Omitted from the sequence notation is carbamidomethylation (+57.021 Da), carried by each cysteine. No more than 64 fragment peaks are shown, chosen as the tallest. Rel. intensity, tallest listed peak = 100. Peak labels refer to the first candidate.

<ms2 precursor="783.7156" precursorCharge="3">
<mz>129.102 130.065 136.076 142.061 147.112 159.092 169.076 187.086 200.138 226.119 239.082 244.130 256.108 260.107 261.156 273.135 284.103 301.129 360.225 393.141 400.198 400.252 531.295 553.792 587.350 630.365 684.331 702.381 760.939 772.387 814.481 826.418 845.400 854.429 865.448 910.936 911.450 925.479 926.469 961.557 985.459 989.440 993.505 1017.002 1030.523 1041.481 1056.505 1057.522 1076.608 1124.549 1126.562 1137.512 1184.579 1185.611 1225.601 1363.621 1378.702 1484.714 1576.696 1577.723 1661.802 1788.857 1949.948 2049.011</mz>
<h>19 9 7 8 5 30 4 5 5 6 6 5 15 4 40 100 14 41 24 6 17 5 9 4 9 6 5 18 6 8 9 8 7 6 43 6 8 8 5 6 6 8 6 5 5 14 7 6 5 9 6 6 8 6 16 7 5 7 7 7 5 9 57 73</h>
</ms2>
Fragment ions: 147.112 y1 +K | 261.156 y2 +N | 360.225 y3 +V | 587.350 y5 +NI | 702.381 y6 +D | 865.448 y7 +Y | 993.505 y8 +Q | 1124.549 y9 +M | 910.936 y16++ | 1949.948 y17 +E | 2049.011 y18 +V | 301.129 b2 +NW | 400.198 b3 +V | 772.387 b6 +ESR | 1041.481 b9 +PDG | 1225.601 b11 +IA | 1484.714 b13 +MQ | 129.102 y1-H2O | 244.130 y2-NH3 | 284.103 b2-NH3 | 1137.512 b10-NH3 | 273.135 a2 | 260.107 internal MQ | 393.141 internal YDN | 136.076 Imm-Y | 159.092 Imm-W
Proposed sequence: NWVESRPDGIAMQYDNIVNK
Confidence: 0.99
Could also be: none close
Formula: C102H157N29O33S
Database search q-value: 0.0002
Source protein: Uncharacterized protein LOC113493673 (LOC113493673, A0A7E5VGX5)
Protein positions: 205-224
Protein's organism: Trichoplusia ni

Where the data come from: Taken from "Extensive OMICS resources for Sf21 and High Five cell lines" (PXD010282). The study's record names Spodoptera frugiperda and Trichoplusia ni. The sample: strain: High Five; material: cells; extract: tryptic peptides, high pH reversed-phase prefractionated; method: MaxQuant Andromeda peak list, HCD FTMS. Digestion protease: trypsin. Fragment m/z values are singly charged equivalents where a charge could be assigned, and as recorded otherwise.